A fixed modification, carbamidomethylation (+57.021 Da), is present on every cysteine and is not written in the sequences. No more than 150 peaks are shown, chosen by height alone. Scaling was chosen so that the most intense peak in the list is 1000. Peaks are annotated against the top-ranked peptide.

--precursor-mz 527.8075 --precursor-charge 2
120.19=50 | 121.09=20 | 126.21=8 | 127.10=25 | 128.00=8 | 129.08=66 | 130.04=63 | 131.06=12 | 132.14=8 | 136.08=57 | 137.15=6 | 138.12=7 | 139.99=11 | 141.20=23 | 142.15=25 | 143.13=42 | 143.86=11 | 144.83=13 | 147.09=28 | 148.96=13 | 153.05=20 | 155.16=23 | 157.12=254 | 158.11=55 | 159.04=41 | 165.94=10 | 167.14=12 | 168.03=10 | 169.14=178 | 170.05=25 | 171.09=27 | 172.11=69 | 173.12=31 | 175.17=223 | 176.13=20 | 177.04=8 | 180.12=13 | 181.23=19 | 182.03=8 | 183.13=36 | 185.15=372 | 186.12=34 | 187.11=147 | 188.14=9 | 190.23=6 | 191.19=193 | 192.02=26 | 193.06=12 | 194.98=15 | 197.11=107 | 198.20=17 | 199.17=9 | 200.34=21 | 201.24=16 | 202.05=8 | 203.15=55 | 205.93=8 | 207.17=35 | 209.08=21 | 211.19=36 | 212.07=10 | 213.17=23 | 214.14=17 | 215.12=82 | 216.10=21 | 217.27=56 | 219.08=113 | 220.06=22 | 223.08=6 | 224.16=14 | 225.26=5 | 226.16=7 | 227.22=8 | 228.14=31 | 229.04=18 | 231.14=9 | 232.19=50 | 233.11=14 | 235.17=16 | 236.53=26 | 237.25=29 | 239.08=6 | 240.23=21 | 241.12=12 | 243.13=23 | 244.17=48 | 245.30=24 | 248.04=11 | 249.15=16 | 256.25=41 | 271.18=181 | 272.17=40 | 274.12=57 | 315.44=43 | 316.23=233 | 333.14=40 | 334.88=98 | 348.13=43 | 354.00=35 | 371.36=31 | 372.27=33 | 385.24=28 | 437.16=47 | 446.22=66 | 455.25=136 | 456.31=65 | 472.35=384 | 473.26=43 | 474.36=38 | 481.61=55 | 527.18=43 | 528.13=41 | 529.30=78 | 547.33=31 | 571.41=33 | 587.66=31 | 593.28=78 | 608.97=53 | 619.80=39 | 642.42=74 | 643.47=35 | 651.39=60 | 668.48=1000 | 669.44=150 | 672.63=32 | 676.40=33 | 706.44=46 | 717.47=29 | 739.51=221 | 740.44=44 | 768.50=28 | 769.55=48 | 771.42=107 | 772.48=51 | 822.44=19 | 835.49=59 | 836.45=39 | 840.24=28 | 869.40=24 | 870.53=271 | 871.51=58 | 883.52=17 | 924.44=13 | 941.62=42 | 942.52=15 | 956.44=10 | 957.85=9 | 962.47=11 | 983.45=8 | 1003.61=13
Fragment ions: 175.17 y1, 472.35 y4, 571.41 y5, 668.48 y6, 334.88 y6^2, 739.51 y7, 870.53 y8, 941.62 y9, 185.15 b2, 316.23 b3, 271.18 y2-NH3, 455.25 y4-NH3, 651.39 y6-NH3, 157.12 y1-H2O or a2, 473.26 y4 isotope, 669.44 y6 isotope, 740.44 y7 isotope, 871.51 y8 isotope, 942.52 y9 isotope
Candidates, best first:
1) LAMAPVPSLR	confident
PTMs: none | Formula: C47H83N13O12S | Theoretical neutral mass: 1053.6005 Da | Share of listed intensity explained: 46% | Cleavages seen: 7 of 9 | Order not shown by the fragments: P7-L9

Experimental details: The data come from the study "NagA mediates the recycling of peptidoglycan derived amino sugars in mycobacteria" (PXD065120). Sample source (organism): Mycolicibacterium smegmatis. Cells grown in 7H9 to OD600 0.8, lysed by lysozyme, bead-beating and sonication; proteins run briefly on SDS-PAGE, in-gel trypsin digestion; nanoLC on Orbitrap Fusion, HCD, label-free. Sample details: material: whole cells; medium: Middlebrook 7H9; time: mid-exponential phase (OD600 0.8); genotype: wild type. Digestion protease: trypsin. Acquired on Orbitrap Fusion. Fragment m/z values are accurate only to about 0.5.